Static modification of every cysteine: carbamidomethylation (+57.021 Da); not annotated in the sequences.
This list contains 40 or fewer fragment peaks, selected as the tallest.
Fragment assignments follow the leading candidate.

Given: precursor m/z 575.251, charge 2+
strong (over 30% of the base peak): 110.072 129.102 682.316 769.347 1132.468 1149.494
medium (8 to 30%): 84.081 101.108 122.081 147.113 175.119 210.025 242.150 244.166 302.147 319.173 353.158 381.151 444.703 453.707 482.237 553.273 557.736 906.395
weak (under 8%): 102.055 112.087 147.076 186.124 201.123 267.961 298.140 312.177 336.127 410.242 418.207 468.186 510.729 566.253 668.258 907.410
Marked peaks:
- 175.119: y1+ +R
- 319.173: y3+ +GS
- 482.237: y4+ +Y
- 553.273: y5+ +A
- 682.316: y6+ +E
- 769.347: y7+ +S
- 453.707: y8++ +H
- 510.729: y9++ +N
- 381.151: b3+ +[Acetyl]-SNH
- 468.186: b4+ +S
- 668.258: b6+ +EA
- 302.147: y3-NH3+
- 444.703: y8-H2O++
- 102.055: a1+
- 353.158: a3+
- 1149.494: prec+
- 110.072: immonium H
- 112.087: immonium R-NH3
Peptide: [Acetyl]-SNHSEAYGSR
Match confidence: confident, 99%
Also possible: none close
Molecular formula: C46H68N16O19
Explained intensity: 57%
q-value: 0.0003
Taxon: Saccharomyces cerevisiae
Residues the ladder does not order: G8-S9

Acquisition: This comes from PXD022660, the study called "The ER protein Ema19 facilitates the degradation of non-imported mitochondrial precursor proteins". Species listed for the study: Chlamydomonas reinhardtii and Saccharomyces cerevisiae. Sample conditions: material: cell lysate; medium: full medium with 2% glucose; extract: GFP-Trap co-immunoprecipitation, on-bead tryptic digest. The enzyme used for digestion was trypsin. Note that the instrument was Q Exactive HF. These are deconvoluted peaks, so an ion of higher charge, the precursor included, can appear at its 1+ m/z.